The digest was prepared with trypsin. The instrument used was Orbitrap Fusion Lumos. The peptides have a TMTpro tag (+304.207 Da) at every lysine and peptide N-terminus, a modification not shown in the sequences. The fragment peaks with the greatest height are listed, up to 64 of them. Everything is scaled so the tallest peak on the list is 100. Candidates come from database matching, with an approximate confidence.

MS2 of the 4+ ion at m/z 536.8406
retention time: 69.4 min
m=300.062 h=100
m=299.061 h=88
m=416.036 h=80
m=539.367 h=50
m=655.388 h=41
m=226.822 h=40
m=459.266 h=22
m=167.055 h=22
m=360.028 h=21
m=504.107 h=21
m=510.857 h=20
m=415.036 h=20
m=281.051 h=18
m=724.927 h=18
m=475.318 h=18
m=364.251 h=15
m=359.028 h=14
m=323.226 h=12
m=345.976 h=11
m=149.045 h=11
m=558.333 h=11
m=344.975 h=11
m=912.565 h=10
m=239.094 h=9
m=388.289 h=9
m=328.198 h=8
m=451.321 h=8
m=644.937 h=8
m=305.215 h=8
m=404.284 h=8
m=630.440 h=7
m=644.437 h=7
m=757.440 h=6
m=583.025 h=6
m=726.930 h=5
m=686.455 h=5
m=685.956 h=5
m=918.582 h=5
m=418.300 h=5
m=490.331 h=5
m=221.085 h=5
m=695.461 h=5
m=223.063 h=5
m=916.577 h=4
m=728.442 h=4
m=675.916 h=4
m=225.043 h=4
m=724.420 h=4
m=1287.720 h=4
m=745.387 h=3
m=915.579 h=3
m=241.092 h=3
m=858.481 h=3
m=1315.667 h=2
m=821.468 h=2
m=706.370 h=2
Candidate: VAIKGPLTTPVGGGIR (confident)
Elemental formula: C85[13C]14H172N22[15N]4O25
Mass error: -0.2 ppm
Explained intensity: 25%
Bonds covered: 8 of 15
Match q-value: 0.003
Measured neutral mass: 2143.333 Da
Stretches of unproven order: I3-K4, P6-L7, G12-R16
Peak assignments: 459.266 -> y5, 558.333 -> y6, 655.388 -> y7, 328.198 -> y7++, 404.284 -> b1, 475.318 -> b2, 510.857 -> b4++, 539.367 -> b5++, 644.437 -> b7++, 685.956 -> b8-H2O++, 686.455 -> b8-NH3++, 305.215 -> cleaved tag, 644.937 -> b7++ M+1